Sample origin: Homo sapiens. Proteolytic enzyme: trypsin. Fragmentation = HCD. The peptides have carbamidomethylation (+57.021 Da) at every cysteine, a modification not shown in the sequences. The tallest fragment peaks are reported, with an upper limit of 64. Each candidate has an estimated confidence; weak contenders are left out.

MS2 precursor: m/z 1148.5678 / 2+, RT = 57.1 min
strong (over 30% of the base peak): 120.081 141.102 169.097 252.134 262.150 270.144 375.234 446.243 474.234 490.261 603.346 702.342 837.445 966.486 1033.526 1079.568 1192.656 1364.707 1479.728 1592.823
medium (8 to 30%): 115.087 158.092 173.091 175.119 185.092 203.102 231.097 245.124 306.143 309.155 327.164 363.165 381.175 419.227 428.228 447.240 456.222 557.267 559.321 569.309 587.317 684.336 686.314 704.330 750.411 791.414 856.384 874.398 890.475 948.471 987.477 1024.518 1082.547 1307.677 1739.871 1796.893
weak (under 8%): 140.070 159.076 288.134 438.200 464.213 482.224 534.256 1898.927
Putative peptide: TEPATGFIDGDLIESFLDISR
Chance of being right: 0.99
Alternatives: none
Modified residues: none
Precursor error: -2.6 ppm
Share of listed intensity explained: 80%
Cleavages seen: 17 of 20
Protein match: DNA damage-binding protein 1 (DDB1, Q16531)
Protein positions: 1082-1102
Precursor neutral mass: 2295.121 Da
Order taken from the database: T1-E2, P3-T5
Matched peaks:
m/z 120.081: imm(F)
m/z 141.102: internal PA-28
m/z 158.092: y1-17
m/z 159.076: internal TG
m/z 169.097: internal PA
m/z 173.091: internal AT
m/z 175.119: y1
m/z 203.102: a2
m/z 231.097: b2
m/z 245.124: y2-17
m/z 252.134: internal PAT-18
m/z 262.150: y2
m/z 270.144: internal PAT
m/z 288.134: internal TGF-18
m/z 306.143: internal TGF
m/z 327.164: internal PATG
m/z 375.234: y3
m/z 381.175: b4-18
m/z 419.227: internal TGFI
m/z 474.234: internal PATGF
m/z 482.224: b5-18
m/z 490.261: y4
m/z 587.317: internal PATGFI
m/z 603.346: y5
m/z 686.314: b7-18
m/z 704.330: b7
m/z 750.411: y6
m/z 837.445: y7
m/z 948.471: y8-18
m/z 966.486: y8
m/z 1024.518: y19-18^2+
m/z 1033.526: y19^2+
m/z 1079.568: y9
m/z 1192.656: y10
m/z 1307.677: y11
m/z 1364.707: y12
m/z 1479.728: y13
m/z 1592.823: y14
m/z 1739.871: y15
m/z 1796.893: y16